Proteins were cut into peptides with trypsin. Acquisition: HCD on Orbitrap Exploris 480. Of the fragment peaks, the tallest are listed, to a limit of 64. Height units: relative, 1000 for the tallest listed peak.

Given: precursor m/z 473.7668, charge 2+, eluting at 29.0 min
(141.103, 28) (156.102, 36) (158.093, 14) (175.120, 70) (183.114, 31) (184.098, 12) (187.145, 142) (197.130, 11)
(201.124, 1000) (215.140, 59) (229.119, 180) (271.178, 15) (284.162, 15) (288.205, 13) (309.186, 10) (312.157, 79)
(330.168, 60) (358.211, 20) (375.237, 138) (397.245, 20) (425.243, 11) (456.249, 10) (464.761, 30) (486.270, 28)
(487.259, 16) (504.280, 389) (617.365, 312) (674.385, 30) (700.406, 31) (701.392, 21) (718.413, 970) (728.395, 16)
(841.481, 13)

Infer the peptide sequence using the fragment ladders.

The 2+ precursor ion, m/z 473.7668, has neutral mass 945.519 Da.

y series, read from the C-terminus, starting from water plus a proton (19.018):
y1 175.120: +156.102 = R
y2 288.205: +113.085 = L/I
y3 375.237: +87.032 = S
y4 504.280: +129.043 = E
y5 617.365: +113.085 = L/I
y6 718.413: +101.048 = T
Step from the last y ion to MH+: 228.11 = a gap that could be D + L/I, or E + V

b ladder from the N-terminus, baseline proton = 1.007:
b2 229.119: +228.112 = a gap that could be D + L/I, or E + V, or M + P
b3 330.168: +101.049 = T

These singly charged ions give only part of the sequence: {228.112}TLESLR. Each L may be isoleucine.

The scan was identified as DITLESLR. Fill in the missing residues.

228.112: DI, 228.111 by calculation
Calculated mass 945.513 Da; observed 945.519 Da.

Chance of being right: 0.99
Peak identities: 158.093 (y1-17), 175.120 (y1), 187.145 (internal IT-28), 197.130 (internal IT-18), 201.124 (a2), 215.140 (internal IT), 229.119 (b2), 271.178 (y2-17), 288.205 (y2), 309.186 (y5(2+)), 312.157 (b3-18), 330.168 (b3), 358.211 (y3-17), 375.237 (y3), 425.243 (b4-18), 464.761 (prec-18(2+)), 486.270 (y4-18), 487.259 (y4-17), 504.280 (y4), 617.365 (y5), 700.406 (y6-18), 701.392 (y6-17), 718.413 (y6)